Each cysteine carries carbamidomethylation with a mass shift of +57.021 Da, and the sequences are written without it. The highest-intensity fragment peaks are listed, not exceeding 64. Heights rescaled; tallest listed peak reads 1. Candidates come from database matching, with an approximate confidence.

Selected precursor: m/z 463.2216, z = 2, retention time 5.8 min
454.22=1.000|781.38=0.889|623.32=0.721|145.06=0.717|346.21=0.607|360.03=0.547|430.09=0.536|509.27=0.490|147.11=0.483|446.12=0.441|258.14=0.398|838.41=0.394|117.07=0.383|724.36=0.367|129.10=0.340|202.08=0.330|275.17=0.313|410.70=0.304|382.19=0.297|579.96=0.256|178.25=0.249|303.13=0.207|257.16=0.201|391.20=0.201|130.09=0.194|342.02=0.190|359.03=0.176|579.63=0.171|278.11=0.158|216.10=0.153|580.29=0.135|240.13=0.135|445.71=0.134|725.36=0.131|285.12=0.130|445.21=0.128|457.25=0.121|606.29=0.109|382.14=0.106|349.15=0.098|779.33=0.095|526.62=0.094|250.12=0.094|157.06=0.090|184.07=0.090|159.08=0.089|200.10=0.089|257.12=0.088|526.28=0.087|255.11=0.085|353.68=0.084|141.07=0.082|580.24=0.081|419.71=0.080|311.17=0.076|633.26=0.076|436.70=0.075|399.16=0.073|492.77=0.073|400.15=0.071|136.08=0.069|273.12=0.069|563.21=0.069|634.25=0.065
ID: SGGTNYAQK
Probability: 0.99
Close rivals: nothing close
Elemental formula: C38H60N12O15
Calculated monoisotopic mass: 924.4301 Da
Intensity explained: 73%
Bonds covered: 8 of 8
Precursor neutral mass: 924.429 Da
Specificity: one end was not made by the enzyme
Residues whose order the peaks leave open: none
Marked peaks: 454.22 (parent-H2O++); 781.38 (y7); 623.32 (y5); 145.06 (b2); 346.21 (y3); 509.27 (y4); 147.11 (y1); 258.14 (y2-NH3); 838.41 (y8); 117.07 (a2); 724.36 (y6); 129.10 (y1-H2O); 202.08 (b3); 275.17 (y2); 410.70 (y8-H2O++); 382.19 (y7-H2O++); 303.13 (b4); 257.16 (y2-H2O); 391.20 (y7++); 130.09 (y1-NH3); 278.11 (internal-NY); 216.10 (internal-TN); 285.12 (b4-H2O); 606.29 (y5-NH3); 349.15 (internal-NYA); 779.33 (b8); 250.12 (internal-NY-CO); 184.07 (b3-H2O); 159.08 (internal-GT); 200.10 (internal-AQ); 255.11 (internal-GTN-H2O); 353.68 (y6-H2O++); 141.07 (internal-GT-H2O); 580.24 (b6); 419.71 (y8++); 633.26 (b7-H2O); 399.16 (b5-H2O); 400.15 (b5-NH3); 136.08 (imm. Y); 273.12 (internal-GTN); 563.21 (b6-NH3); 634.25 (b7-NH3)

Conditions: The sample was obtained from Homo sapiens. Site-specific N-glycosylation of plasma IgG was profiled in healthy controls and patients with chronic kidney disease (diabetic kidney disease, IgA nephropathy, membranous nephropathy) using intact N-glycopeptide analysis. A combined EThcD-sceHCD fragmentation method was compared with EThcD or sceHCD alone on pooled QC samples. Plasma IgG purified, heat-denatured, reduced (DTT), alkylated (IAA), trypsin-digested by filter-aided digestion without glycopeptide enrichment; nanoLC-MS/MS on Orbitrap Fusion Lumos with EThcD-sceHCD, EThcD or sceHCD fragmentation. Recorded for this sample: material: blood plasma IgG; clinical group: healthy control. Enzymatic digestion was performed using trypsin. The peptide ions were fragmented by HCD; the mass spectrometer was Orbitrap Fusion Lumos.